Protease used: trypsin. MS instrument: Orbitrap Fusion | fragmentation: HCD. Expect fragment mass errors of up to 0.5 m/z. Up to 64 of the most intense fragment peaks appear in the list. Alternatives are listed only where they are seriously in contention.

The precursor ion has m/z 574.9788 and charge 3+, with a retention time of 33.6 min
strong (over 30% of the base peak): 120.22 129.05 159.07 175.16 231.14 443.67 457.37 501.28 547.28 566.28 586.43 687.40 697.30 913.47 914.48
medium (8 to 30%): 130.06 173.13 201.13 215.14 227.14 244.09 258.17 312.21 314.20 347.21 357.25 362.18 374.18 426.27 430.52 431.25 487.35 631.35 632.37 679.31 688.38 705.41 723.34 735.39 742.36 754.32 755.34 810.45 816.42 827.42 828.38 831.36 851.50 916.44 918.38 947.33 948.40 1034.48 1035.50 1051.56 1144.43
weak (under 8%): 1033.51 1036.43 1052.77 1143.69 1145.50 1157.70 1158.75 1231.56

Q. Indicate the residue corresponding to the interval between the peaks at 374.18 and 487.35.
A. The observed gap, 113.17, agrees with the residue mass of leucine or isoleucine (L/I), 113.08.

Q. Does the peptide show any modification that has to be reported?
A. No, none.

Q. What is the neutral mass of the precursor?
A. M = (m/z − 1.00728) × 3 = 1721.915 Da.

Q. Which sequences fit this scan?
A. HTVEVMIPEAEIKAR
Probability: 99%

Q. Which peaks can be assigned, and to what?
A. 120.22 b2²⁺ | 175.16 y1 | 357.25 y3-NH3 | 374.18 y3 | 457.37 y8²⁺ | 487.35 y4 | 566.28 b5 | 679.31 b6-H2O | 687.40 y6 | 688.38 y6 isotope | 697.30 b6 | 810.45 b7 | 816.42 y7 | 913.47 y8 | 914.48 y8 isotope | 1157.70 y10 | 1158.75 y10 isotope

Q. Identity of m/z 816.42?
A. For m/z 816.42, the assignment is y7: the last 7 residues (EAEIKAR), charge 1+.